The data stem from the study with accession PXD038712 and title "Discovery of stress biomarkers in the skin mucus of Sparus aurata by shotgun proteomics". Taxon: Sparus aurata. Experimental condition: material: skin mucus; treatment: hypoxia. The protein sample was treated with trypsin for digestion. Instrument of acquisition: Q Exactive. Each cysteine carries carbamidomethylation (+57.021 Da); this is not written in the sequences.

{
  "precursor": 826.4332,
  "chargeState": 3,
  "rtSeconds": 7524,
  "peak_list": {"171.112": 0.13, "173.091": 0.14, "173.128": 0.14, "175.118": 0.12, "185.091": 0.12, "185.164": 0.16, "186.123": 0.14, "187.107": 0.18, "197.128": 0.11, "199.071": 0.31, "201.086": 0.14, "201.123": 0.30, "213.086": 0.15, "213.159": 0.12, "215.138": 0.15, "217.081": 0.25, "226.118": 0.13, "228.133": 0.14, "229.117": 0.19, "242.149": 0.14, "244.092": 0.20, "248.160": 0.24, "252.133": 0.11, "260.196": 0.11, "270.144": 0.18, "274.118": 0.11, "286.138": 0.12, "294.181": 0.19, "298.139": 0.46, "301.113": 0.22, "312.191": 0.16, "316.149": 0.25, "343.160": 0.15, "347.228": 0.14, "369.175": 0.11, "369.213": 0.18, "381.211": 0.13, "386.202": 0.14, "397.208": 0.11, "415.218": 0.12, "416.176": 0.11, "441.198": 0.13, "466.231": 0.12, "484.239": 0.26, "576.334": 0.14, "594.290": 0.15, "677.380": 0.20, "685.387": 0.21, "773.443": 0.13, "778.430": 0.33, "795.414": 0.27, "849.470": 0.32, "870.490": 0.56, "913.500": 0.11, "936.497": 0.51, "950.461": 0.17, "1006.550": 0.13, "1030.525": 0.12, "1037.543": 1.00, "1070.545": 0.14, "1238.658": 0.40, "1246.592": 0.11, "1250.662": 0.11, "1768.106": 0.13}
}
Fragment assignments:
248.160  y2 +TK
347.228  y3 +V
576.334  y5 +TQ
677.380  y6 +T
778.430  y7 +T
849.470  y8 +A
936.497  y9 +S
1037.543  y10 +T
1250.662  y12 +NV
217.081  b2 +ES
316.149  b3 +V
415.218  b4 +V
199.071  b2-H2O
298.139  b3-H2O
397.208  b4-H2O
484.239  b5-H2O
173.091  internal TA
173.128  internal VT-CO
185.091  internal SP
187.107  internal SV
197.128  internal LT-H2O
201.086  internal AE
201.123  internal VT
215.138  internal LT
228.133  internal QV
244.092  internal EN
294.181  internal PLT-H2O
312.191  internal PLT
343.160  internal ENV
416.176  internal TAEN
Top hit: ESVVSPLTITAENVTSATTTQVTK
Confidence in the match: 90%
Not ruled out: none in contention
Elemental formula: C105H181N27O41
Precursor error: -5.3 ppm
Matched intensity: 56%
Bond coverage: 12 of 23
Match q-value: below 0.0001
Observed mass: 2476.278 Da
Stretches of unproven order: E1-S2, S5-E12, N13-V14, T20-Q21, T23-K24